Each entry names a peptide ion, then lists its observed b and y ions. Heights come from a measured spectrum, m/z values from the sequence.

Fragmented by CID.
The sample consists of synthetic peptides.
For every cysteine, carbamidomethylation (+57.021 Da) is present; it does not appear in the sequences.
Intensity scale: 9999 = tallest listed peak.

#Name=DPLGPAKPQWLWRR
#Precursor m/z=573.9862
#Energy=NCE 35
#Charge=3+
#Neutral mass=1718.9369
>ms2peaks
x: 175.119; I: 46; annotation: y1
x: 213.087; I: 169; annotation: b2
x: 259.153; I: 10; annotation: y3++
x: 315.695; I: 13; annotation: y4++
x: 326.171; I: 390; annotation: b3
x: 331.220; I: 13; annotation: y2
x: 340.192; I: 4; annotation: b7++
x: 383.193; I: 536; annotation: b4
x: 408.735; I: 38; annotation: y5++
x: 472.764; I: 11; annotation: y6++
x: 480.245; I: 12; annotation: b5
x: 517.299; I: 131; annotation: y3
x: 521.291; I: 291; annotation: y7++
x: 545.788; I: 82; annotation: b10++
x: 551.282; I: 51; annotation: b6
x: 585.338; I: 104; annotation: y8++
x: 602.330; I: 20; annotation: b11++
x: 620.857; I: 108; annotation: y9++
x: 630.383; I: 33; annotation: y4
x: 669.383; I: 4768; annotation: y10++
x: 679.377; I: 41; annotation: b7
x: 695.369; I: 33; annotation: b12++
x: 697.894; I: 9999; annotation: y11++
x: 754.436; I: 2046; annotation: y12++
x: 773.420; I: 255; annotation: b13++
x: 776.430; I: 6; annotation: b8
x: 816.463; I: 14; annotation: y5
x: 904.489; I: 15; annotation: b9
x: 944.521; I: 7; annotation: y6
x: 1041.574; I: 7; annotation: y7
x: 1090.568; I: 6; annotation: b10
x: 1203.652; I: 7; annotation: b11
x: 1389.731; I: 3; annotation: b12

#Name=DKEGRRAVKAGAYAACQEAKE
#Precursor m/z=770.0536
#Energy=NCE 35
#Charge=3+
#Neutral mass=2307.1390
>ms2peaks
x: 244.129; I: 63; annotation: b2
x: 276.155; I: 624; annotation: y2
x: 293.651; I: 11; annotation: b5++
x: 347.193; I: 672; annotation: y3
x: 373.172; I: 206; annotation: b3
x: 407.220; I: 17; annotation: b7++
x: 418.184; I: 89; annotation: y7++
x: 430.193; I: 56; annotation: b4
x: 453.703; I: 95; annotation: y8++
x: 456.754; I: 176; annotation: b8++
x: 476.235; I: 245; annotation: y4
x: 520.802; I: 283; annotation: b9++
x: 535.235; I: 50; annotation: y9++
x: 556.320; I: 137; annotation: b10++
x: 586.294; I: 299; annotation: b5
x: 599.264; I: 199; annotation: y11++
x: 604.294; I: 157; annotation: y5
x: 620.349; I: 314; annotation: b12++
x: 701.881; I: 310; annotation: b13++
x: 737.400; I: 1315; annotation: b14++
x: 742.395; I: 593; annotation: b6
x: 748.364; I: 1814; annotation: y14++
x: 764.324; I: 125; annotation: y6
x: 835.361; I: 260; annotation: y7
x: 852.934; I: 242; annotation: b16++
x: 906.399; I: 478; annotation: y8
x: 912.501; I: 113; annotation: b8
x: 916.963; I: 846; annotation: b17++
x: 939.984; I: 189; annotation: y17++
x: 968.495; I: 1099; annotation: y18++
x: 981.484; I: 8344; annotation: b18++
x: 1017.003; I: 9999; annotation: b19++
x: 1033.016; I: 337; annotation: y19++
x: 1069.462; I: 281; annotation: y9
x: 1081.050; I: 427; annotation: b20++
x: 1111.633; I: 15; annotation: b10
x: 1140.499; I: 145; annotation: y10
x: 1168.655; I: 43; annotation: b11
x: 1197.521; I: 130; annotation: y11
x: 1239.692; I: 25; annotation: b12
x: 1268.558; I: 169; annotation: y12
x: 1402.755; I: 14; annotation: b13
x: 1566.758; I: 27; annotation: y15
x: 1704.860; I: 11; annotation: b16

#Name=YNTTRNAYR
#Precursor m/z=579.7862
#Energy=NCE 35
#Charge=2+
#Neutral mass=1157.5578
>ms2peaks
x: 175.119; I: 3728; annotation: y1
x: 262.135; I: 409; annotation: y4++
x: 278.114; I: 2441; annotation: b2
x: 338.182; I: 1413; annotation: y2
x: 340.185; I: 1023; annotation: y5++
x: 379.161; I: 668; annotation: b3
x: 390.709; I: 1459; annotation: y6++
x: 409.219; I: 2062; annotation: y3
x: 411.199; I: 337; annotation: b7++
x: 441.233; I: 1500; annotation: y7++
x: 480.209; I: 1346; annotation: b4
x: 498.254; I: 2263; annotation: y8++
x: 523.262; I: 6899; annotation: y4
x: 636.310; I: 1994; annotation: b5
x: 679.363; I: 1861; annotation: y5
x: 750.353; I: 1487; annotation: b6
x: 780.411; I: 315; annotation: y6
x: 821.390; I: 3261; annotation: b7
x: 881.459; I: 566; annotation: y7
x: 984.453; I: 9999; annotation: b8
x: 995.502; I: 128; annotation: y8

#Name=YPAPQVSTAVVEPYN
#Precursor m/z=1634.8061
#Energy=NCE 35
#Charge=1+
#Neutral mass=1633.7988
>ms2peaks
x: 522.219; I: 93; annotation: y4
x: 557.272; I: 101; annotation: b5
x: 621.288; I: 42; annotation: y5
x: 656.340; I: 534; annotation: b6
x: 720.356; I: 72; annotation: y6
x: 743.372; I: 205; annotation: b7
x: 791.393; I: 67; annotation: y7
x: 844.420; I: 241; annotation: b8
x: 892.441; I: 46; annotation: y8
x: 915.457; I: 881; annotation: b9
x: 979.473; I: 277; annotation: y9
x: 1014.525; I: 2895; annotation: b10
x: 1078.542; I: 116; annotation: y10
x: 1113.594; I: 4150; annotation: b11
x: 1206.600; I: 966; annotation: y11
x: 1242.636; I: 9999; annotation: b12
x: 1303.653; I: 931; annotation: y12
x: 1339.689; I: 292; annotation: b13
x: 1374.690; I: 275; annotation: y13
x: 1471.743; I: 158; annotation: y14
x: 1502.753; I: 1571; annotation: b14

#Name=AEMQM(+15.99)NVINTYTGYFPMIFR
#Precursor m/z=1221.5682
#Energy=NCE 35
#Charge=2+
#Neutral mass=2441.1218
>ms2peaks
x: 435.271; I: 372; annotation: y3
x: 460.186; I: 195; annotation: b4
x: 566.312; I: 324; annotation: y4
x: 607.221; I: 188; annotation: b5
x: 663.365; I: 9799; annotation: y5
x: 698.342; I: 151; annotation: y11++
x: 721.264; I: 378; annotation: b6
x: 810.433; I: 9999; annotation: y6
x: 820.333; I: 1991; annotation: b7
x: 861.440; I: 71; annotation: y14++
x: 918.461; I: 693; annotation: y15++
x: 933.417; I: 1876; annotation: b8
x: 973.496; I: 1477; annotation: y7
x: 991.979; I: 247; annotation: y16++
x: 1030.518; I: 4116; annotation: y8
x: 1047.460; I: 2272; annotation: b9
x: 1131.566; I: 4550; annotation: y9
x: 1148.507; I: 2746; annotation: b10
x: 1186.050; I: 446; annotation: y19++
x: 1294.629; I: 3908; annotation: y10
x: 1311.571; I: 1913; annotation: b11
x: 1395.677; I: 3115; annotation: y11
x: 1412.618; I: 1659; annotation: b12
x: 1469.640; I: 455; annotation: b13
x: 1509.719; I: 5825; annotation: y12
x: 1622.804; I: 4523; annotation: y13
x: 1632.703; I: 2467; annotation: b14
x: 1721.872; I: 521; annotation: y14
x: 1779.772; I: 2268; annotation: b15
x: 1835.915; I: 512; annotation: y15
x: 1876.824; I: 125; annotation: b16
x: 1982.950; I: 276; annotation: y16